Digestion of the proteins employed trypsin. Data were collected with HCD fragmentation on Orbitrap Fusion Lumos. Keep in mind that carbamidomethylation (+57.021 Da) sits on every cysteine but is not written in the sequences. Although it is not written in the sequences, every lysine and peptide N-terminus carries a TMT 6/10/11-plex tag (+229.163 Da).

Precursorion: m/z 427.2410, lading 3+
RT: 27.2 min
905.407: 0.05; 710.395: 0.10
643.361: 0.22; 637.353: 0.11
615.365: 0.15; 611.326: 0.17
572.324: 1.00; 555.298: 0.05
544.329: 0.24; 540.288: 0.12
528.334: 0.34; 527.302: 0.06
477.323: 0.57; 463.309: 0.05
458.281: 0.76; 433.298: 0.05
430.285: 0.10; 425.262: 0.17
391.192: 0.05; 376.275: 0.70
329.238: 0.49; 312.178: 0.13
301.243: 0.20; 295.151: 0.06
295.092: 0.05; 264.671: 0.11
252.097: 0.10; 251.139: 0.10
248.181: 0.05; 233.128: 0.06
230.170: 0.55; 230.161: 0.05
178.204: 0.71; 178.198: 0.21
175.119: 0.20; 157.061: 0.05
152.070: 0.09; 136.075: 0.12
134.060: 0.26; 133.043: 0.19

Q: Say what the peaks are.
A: 376.275 y1, 477.323 y2, 637.353 y3, 329.238 b1, 458.281 b2, 572.324 b3, 643.361 b4, 230.161 y2-H2O++, 555.298 b3-NH3, 301.243 a1, 430.285 a2, 544.329 a3, 615.365 a4, 133.043 C(cam) immonium, 230.170 intact tag

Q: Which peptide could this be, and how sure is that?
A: VENACTK
Reliability: confident

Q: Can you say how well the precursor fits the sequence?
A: Theoretical m/z = 427.2409, thus error = +0.3 ppm.

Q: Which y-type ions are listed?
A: y1, y2 and y3.